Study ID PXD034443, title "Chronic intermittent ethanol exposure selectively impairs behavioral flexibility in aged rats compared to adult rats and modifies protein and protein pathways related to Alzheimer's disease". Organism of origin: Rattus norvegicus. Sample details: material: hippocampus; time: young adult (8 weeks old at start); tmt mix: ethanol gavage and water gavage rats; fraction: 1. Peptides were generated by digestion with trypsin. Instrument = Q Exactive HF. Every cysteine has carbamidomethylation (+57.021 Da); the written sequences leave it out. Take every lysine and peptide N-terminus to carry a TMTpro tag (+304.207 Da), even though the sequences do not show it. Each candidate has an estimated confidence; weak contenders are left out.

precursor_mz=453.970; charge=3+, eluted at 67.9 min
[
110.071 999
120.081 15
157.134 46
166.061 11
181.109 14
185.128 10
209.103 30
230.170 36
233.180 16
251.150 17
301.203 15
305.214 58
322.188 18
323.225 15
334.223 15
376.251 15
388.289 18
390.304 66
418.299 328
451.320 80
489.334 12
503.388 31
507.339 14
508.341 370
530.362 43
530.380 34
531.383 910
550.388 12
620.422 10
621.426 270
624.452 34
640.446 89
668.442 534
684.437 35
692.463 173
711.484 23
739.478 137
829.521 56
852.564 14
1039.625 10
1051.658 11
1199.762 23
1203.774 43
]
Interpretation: ILHAIGK
Match probability: 0.60
Runners-up: ILHALGK (0.40)
These differ only by I and L, which have the same mass.
Measured neutral mass: 1358.888 Da
Ion assignments (first sequence): imm. H 110.071, int AI-CO 157.134, int HA-CO 181.109, int AI 185.128, int HA 209.103, int LH 251.150, whole tag 305.214, int LHA 322.188, a1 390.304, b1 418.299, y1 451.320, a2 503.388, y2 508.341, b2 531.383, y3 621.426, a3 640.446, b3 668.442, y4 692.463, a4 711.484, b4 739.478, y5 829.521, b5 852.564